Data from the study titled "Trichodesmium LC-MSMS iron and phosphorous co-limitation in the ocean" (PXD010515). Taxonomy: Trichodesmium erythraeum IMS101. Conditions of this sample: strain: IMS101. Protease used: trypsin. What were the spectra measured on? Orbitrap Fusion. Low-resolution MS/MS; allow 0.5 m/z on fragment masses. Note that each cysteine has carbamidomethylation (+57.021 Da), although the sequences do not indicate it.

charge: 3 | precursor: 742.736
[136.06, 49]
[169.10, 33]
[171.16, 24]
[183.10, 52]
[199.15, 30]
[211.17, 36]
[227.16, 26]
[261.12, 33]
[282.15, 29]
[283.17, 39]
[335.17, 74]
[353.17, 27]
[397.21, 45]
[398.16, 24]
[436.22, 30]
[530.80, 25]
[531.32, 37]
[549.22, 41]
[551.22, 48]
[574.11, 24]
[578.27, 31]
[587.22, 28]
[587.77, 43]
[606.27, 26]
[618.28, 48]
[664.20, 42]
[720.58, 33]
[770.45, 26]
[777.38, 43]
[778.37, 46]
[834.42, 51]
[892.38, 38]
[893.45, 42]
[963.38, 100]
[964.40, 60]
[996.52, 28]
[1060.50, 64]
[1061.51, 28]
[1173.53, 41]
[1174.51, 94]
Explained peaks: y3²⁺ 183.10; y4 436.22; y5 549.22; y8 834.42; y9 963.38; y10 1060.50; y10²⁺ 530.80; b2 261.12; b5 618.28; b19-H2O²⁺ or b19-NH3²⁺ 996.52; y9 iso1 964.40; y10 iso1 1061.51
Plausible peptides:
#1 LM(+15.99)LMIPGPTPVPETALLAM(+15.99)AK (likely)
#2 LMLM(+15.99)IPGPTPVPETALLAM(+15.99)AK (long shot)
Same sequence; the site is what is uncertain.
Species: Trichodesmium erythraeum | Precursor neutral mass: 2225.186 Da